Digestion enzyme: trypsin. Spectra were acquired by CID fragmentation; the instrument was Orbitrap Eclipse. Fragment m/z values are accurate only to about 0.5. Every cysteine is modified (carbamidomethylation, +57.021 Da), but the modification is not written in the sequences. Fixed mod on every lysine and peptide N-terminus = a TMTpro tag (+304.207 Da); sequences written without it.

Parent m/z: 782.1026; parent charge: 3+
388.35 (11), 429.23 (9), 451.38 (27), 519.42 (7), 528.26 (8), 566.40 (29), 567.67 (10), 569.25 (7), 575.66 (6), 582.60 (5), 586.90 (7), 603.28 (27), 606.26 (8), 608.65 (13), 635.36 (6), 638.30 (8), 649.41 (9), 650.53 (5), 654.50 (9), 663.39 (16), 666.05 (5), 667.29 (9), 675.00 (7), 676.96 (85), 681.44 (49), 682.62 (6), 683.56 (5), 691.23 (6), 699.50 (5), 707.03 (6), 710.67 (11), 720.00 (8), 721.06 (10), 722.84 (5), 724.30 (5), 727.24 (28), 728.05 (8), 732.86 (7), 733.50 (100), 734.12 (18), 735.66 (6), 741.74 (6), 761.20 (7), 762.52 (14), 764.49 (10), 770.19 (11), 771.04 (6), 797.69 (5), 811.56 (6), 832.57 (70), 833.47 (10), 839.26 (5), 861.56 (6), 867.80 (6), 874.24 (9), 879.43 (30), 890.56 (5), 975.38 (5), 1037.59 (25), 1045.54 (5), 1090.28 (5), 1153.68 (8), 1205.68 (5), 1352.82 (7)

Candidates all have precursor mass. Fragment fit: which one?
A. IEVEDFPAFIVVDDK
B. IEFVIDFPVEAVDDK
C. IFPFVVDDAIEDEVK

Best fit: A

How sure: 0.99
Peak labels: b4(2+) 388.35, y1 451.38, a2 519.42, y2 566.40, b7(2+) 567.67, b8(2+) 603.28, y9(2+) 654.50, y3-18 663.39, b9(2+) 676.96, y3 681.44, y3 isotope 682.62, b10(2+) 733.50, y4-18 762.52, b12(2+) 832.57, y5-18 861.56, y5 879.43, b5 890.56, b6 1037.59, b8 1205.68, b9 1352.82